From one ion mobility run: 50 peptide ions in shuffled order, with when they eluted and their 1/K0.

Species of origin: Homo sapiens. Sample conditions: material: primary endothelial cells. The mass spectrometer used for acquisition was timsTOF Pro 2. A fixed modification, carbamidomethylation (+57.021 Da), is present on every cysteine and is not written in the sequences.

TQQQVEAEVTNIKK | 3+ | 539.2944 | 15.5 min | 0.849
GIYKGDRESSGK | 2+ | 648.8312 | 5.6 min | 0.939
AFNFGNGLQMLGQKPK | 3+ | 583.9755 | 43.8 min | 0.859
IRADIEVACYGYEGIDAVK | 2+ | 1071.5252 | 39.2 min | 1.242
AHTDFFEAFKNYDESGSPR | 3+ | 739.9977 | 36.8 min | 0.982
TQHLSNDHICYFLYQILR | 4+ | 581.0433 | 55.6 min | 0.839
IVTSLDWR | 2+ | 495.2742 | 32.8 min | 0.831
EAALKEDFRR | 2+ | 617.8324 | 10.6 min | 0.933
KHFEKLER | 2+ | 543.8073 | 6.0 min | 0.884
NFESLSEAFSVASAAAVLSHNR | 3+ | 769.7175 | 58.8 min | 1.055
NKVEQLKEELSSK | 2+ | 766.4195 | 16.9 min | 1.034
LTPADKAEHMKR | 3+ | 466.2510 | 7.2 min | 0.774
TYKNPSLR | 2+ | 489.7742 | 8.2 min | 0.849
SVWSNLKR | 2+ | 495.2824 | 16.5 min | 0.858
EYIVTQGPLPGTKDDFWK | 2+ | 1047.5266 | 43.3 min | 1.208
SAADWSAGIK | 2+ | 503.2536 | 19.8 min | 0.803
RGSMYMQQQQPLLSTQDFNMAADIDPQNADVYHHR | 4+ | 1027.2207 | 46.8 min | 1.114
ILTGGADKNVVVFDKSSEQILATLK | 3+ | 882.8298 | 50.5 min | 1.174
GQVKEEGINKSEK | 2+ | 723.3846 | 5.9 min | 1.032
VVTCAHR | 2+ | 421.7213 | 5.2 min | 0.775
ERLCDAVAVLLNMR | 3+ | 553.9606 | 57.6 min | 0.856
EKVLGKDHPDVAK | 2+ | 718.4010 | 7.6 min | 0.987
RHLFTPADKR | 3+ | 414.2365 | 7.5 min | 0.734
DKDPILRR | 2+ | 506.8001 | 8.7 min | 0.866
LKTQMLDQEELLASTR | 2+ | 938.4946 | 33.7 min | 1.180
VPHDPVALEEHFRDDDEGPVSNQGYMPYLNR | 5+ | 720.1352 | 40.6 min | 0.979
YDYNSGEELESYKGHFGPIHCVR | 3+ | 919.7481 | 27.9 min | 1.042
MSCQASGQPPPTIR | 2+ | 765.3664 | 13.6 min | 1.007
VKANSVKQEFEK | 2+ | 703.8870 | 8.8 min | 1.029
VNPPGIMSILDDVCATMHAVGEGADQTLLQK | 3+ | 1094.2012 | 64.0 min | 1.120
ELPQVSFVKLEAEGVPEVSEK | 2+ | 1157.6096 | 49.9 min | 1.339
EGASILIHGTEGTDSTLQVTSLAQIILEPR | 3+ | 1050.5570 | 61.2 min | 1.262
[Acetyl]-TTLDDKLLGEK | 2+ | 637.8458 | 31.9 min | 0.968
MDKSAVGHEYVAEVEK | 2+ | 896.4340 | 15.5 min | 1.096
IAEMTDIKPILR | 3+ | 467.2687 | 34.0 min | 0.812
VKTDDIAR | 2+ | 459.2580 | 7.2 min | 0.822
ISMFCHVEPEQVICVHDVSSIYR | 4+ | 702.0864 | 47.2 min | 0.931
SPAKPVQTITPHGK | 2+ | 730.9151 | 8.9 min | 1.014
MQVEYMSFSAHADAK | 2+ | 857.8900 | 28.4 min | 1.145
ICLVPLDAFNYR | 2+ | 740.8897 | 56.2 min | 1.049
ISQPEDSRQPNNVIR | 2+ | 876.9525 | 12.5 min | 1.090
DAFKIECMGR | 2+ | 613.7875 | 23.4 min | 0.928
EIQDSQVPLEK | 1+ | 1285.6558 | 17.9 min | 1.551
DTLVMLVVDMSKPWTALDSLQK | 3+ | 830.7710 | 63.8 min | 1.067
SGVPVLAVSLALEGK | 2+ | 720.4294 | 56.0 min | 1.088
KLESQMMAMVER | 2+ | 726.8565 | 28.8 min | 1.019
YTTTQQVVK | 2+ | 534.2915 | 9.9 min | 0.871
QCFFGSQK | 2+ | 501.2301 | 15.9 min | 0.848
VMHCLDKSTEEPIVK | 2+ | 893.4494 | 15.6 min | 1.128
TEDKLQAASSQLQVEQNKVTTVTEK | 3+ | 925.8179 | 26.3 min | 1.029